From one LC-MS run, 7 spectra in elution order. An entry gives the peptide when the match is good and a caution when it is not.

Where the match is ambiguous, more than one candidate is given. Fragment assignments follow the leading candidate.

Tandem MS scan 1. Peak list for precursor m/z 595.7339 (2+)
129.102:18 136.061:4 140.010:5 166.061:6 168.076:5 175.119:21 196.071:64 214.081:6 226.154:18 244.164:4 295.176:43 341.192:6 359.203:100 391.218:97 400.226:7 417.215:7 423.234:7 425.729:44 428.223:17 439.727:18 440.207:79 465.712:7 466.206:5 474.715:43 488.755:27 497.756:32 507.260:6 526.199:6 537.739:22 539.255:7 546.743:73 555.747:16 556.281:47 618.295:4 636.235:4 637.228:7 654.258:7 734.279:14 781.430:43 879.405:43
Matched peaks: y1 = 175.119; b3-H3PO4 = 214.081; int. PK = 226.154; y3-H2O = 341.192; y3 = 359.203; y7-H3PO4++ = 391.218; y4-H3PO4 = 428.223; y7++ = 440.207; y8-H3PO4++ = 474.715; y4 = 526.199; p-H3PO4++ = 546.743; y5-H3PO4 = 556.281; y5-NH3 = 637.228; y5 = 654.258; b7-H3PO4 = 734.279; y7-H3PO4 = 781.430; y7 = 879.405
Best hit: GSS[+79.9663]PKQS[+79.9663]PSR
Confidence: good, 95%

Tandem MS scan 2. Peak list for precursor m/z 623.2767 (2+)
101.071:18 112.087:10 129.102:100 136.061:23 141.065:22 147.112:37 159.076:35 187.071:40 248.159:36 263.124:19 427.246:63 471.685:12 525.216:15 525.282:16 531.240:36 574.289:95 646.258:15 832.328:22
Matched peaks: no assignments
Best hit: none found

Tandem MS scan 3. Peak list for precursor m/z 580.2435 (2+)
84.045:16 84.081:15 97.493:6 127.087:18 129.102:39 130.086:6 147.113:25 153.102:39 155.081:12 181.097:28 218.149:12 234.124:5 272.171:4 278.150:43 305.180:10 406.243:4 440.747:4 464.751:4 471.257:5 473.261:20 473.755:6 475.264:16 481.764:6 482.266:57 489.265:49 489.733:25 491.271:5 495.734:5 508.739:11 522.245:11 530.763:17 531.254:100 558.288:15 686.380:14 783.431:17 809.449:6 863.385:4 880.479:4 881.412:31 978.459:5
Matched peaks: immonium K-NH3 = 84.081; y1-H2O = 129.102; y1-NH3 = 130.086; y1 = 147.113; b2-H3PO4 = 181.097; y2 = 218.149; b3-H3PO4 = 278.150; y3 = 305.180; b4-H3PO4 = 406.243; y9-H3PO4++ = 440.747; y5-H2O = 471.257; y5 = 489.265; y9++ = 489.733; p-H3PO4++ = 531.254; y6-H3PO4 = 558.288; y7-H3PO4 = 686.380; y8-H3PO4 = 783.431; y9-H3PO4 = 880.479; y8 = 881.412; y9 = 978.459
Best hit: T[+79.9663]PPKS[+79.9663]PSSAK
Confidence: firm, 99%

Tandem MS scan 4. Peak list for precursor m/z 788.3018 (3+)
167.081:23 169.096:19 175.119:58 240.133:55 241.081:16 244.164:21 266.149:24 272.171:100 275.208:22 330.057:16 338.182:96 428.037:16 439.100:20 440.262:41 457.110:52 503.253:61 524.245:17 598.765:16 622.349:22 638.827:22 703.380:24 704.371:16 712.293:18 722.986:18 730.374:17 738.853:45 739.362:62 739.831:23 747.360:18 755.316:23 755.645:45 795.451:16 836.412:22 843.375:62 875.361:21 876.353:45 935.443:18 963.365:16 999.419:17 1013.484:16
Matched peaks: no assignments
Best hit: unidentified

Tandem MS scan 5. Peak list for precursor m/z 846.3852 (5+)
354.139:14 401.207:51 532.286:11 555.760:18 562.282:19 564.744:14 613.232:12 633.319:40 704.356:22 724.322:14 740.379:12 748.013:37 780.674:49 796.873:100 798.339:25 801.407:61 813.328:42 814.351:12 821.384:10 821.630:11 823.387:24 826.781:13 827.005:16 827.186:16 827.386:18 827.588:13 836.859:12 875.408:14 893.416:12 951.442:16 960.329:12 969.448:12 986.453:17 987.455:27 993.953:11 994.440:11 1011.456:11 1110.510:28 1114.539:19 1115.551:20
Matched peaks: no assignments
Best hit: no peptide assigned

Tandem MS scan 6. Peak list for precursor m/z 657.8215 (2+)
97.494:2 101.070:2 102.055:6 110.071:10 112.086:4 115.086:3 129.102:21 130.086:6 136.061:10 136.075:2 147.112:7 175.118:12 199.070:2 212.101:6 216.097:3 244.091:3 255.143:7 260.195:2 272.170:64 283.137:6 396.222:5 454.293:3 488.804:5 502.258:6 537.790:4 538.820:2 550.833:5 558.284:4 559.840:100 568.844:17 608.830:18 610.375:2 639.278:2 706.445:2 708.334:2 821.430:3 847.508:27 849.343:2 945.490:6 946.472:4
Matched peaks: no assignments
Best hit: no confident match

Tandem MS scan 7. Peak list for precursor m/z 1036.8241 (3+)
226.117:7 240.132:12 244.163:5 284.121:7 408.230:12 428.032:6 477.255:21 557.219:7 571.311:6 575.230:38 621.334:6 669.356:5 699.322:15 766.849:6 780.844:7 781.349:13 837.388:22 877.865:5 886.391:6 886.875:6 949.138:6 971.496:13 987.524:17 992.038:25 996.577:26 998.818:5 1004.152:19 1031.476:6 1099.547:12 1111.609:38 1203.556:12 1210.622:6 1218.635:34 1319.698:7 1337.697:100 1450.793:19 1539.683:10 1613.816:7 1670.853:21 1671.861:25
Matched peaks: no assignments
Best hit: no confident match

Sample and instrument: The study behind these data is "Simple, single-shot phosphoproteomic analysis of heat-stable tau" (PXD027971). Organisms in this study: Macaca mulatta and Rattus norvegicus. Heat-stable (boiled, high salt, beta-mercaptoethanol) brain lysate; DTT or TCEP reduction, iodoacetamide alkylation, trypsin digestion, C18 desalting; total or TiO2-enriched phosphopeptides; nanoAcquity C18 140 min gradient, Q Exactive Plus, top-20 DDA HCD. Protein digestion was performed with trypsin.